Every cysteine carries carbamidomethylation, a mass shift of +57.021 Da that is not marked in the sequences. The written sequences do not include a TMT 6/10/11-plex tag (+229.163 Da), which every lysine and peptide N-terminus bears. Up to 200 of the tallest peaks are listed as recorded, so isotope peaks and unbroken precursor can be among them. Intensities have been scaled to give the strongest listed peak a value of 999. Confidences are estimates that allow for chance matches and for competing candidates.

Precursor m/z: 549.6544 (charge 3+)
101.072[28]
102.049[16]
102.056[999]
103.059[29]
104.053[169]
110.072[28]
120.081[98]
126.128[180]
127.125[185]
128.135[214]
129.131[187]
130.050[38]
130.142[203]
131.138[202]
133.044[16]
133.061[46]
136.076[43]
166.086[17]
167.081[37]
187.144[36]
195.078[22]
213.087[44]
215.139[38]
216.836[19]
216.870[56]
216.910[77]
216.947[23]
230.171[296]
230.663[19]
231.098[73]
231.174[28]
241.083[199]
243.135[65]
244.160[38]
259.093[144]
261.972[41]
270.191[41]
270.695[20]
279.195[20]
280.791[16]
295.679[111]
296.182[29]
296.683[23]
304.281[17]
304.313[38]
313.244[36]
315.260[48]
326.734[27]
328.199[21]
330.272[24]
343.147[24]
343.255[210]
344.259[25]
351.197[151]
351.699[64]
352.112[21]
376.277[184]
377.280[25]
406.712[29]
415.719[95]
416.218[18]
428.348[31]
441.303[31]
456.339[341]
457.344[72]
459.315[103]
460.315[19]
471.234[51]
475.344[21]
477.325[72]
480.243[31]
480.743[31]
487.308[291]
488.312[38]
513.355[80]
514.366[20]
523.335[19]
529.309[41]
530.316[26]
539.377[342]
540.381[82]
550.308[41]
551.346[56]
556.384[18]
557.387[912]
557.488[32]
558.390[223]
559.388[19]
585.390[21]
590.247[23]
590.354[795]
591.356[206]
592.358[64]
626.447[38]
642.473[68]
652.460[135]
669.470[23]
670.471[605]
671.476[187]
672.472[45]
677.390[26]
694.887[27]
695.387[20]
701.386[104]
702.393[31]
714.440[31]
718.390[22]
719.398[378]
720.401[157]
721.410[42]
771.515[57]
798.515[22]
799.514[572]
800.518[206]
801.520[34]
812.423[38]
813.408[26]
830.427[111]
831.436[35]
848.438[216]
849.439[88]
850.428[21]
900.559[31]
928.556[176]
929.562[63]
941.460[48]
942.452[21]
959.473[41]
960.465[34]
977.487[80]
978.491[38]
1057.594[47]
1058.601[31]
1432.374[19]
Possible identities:
#1 LITLEEEMT[-18.0106]K (fairly high)
Chemical formula: C68[13C]8H129N13[15N]2O22S; Error: +2.9 ppm; Bond coverage: 9 of 9; Source protein: Protein disulfide-isomerase (P4hb, P04785); Residues: 319-328; Species: Rattus norvegicus; Observed mass: 1645.941 Da; Order not fixed by the main ion series: none
Labelled peaks: immonium E (102.056); immonium E isotope (103.059); immonium M (104.053); tag reporter (126.128); tag reporter (127.125); tag reporter (128.135); tag reporter (129.131); tag reporter (130.142); tag reporter (131.138); internal IT-CO (187.144); internal IT (215.139); whole tag (230.171); internal EE-CO (231.098); whole tag isotope (231.174); internal EE-H2O (241.083); internal LE (243.135); internal EE (259.093); y3²⁺ (295.679); y3²⁺ isotope (296.182); y3²⁺ 2nd isotope (296.683); a1 (315.260); b1 (343.255); b1 isotope (344.259); y4-H2O²⁺ (351.197); y4-H2O²⁺ isotope (351.699); y1 (376.277); y1 isotope (377.280); y5-H2O²⁺ (415.719); y5-H2O²⁺ isotope (416.218); a2 (428.348); y2-H2O (441.303); b2 (456.339); b2 isotope (457.344); y2 (459.315); y2 isotope (460.315); y6-H2O²⁺ (480.243); y6-H2O²⁺ isotope (480.743); b3-H2O (539.377); b3-H2O isotope (540.381); b3 (557.387); b3 isotope (558.390); b3 2nd isotope (559.388); y3 (590.354); y3 isotope (591.356); y3 2nd isotope (592.358); a4 (642.473); b4-H2O (652.460); b4 (670.471); b4 isotope (671.476); y4-H2O (701.386); y4-H2O isotope (702.393); y4 (719.398); y4 isotope (720.401); y4 2nd isotope (721.410); a5 (771.515); b5 (799.514); b5 isotope (800.518); b5 2nd isotope (801.520); y5-H2O (830.427); y5-H2O isotope (831.436); y5 (848.438); y5 isotope (849.439); a6 (900.559); b6 (928.556); b6 isotope (929.562); y6-H2O (959.473); y6 (977.487); y6 isotope (978.491); b7 (1057.594); b7 isotope (1058.601)

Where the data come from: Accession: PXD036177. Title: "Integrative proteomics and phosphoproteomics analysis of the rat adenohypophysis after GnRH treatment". The sample originates from Rattus norvegicus. Experimental condition: material: adenohypophysis; multiplexed conditions: negative control and GnRH (gonadorelin) treated. Enzyme used for proteolysis: trypsin. How were the spectra acquired? On Q Exactive HF, using HCD.